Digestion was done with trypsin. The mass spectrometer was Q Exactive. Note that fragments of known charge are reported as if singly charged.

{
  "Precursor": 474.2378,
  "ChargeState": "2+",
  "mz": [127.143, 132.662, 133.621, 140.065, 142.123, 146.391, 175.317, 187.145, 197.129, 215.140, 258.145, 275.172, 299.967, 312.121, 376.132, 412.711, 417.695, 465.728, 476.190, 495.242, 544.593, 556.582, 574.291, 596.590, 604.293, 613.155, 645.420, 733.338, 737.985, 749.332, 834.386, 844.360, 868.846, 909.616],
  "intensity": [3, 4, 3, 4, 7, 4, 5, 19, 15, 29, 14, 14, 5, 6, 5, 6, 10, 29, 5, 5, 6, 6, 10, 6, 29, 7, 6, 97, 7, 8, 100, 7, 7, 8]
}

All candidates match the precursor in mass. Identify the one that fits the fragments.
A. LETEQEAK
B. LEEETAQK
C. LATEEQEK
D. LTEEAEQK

Answer: D, LTEEAEQK. How many b and y ions match? 3 for A, 3 for B, 2 for C and 6 for D.

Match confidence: confident, 99%
Ion assignments: y7 = 834.386, y6 = 733.338, prec-NH3 2+ = 465.728, y5 = 604.293, b2 = 215.140, a2 = 187.145, b2-H2O = 197.129, y2-NH3 = 258.145, y2 = 275.172, y7 2+ = 417.695